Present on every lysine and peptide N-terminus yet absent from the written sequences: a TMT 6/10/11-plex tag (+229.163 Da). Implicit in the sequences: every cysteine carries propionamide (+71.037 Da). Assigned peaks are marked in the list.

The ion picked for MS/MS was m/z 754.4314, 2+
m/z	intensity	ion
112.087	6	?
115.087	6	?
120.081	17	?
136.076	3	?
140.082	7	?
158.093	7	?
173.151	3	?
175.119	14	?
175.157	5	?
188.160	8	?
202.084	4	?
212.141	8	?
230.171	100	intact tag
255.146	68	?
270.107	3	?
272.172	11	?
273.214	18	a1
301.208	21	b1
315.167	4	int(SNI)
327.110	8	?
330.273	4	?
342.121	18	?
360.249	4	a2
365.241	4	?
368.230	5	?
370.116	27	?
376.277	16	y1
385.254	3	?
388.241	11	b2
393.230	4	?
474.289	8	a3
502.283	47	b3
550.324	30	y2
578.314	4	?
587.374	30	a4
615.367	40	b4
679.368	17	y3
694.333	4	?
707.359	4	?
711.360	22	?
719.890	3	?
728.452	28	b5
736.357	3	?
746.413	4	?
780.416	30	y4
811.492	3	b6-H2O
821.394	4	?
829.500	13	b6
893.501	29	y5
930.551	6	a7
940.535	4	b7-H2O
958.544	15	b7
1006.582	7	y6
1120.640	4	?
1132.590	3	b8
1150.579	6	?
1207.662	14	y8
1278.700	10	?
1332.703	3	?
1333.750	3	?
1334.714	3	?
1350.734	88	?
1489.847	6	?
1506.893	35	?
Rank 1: ASNILTECK - high
Elemental formula: C59[13C]8H116N14[15N]2O20S; Calculated mass: 1506.8482 Da; Species: Mus musculus; Precursor neutral mass: 1506.848 Da

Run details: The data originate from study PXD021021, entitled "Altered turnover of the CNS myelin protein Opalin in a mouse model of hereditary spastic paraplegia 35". The sample analysed here came from Mus musculus. Proteolysis: trypsin. These spectra were measured on LTQ Orbitrap Velos. Fragments with a clear isotope pattern were recalculated as singly charged ions.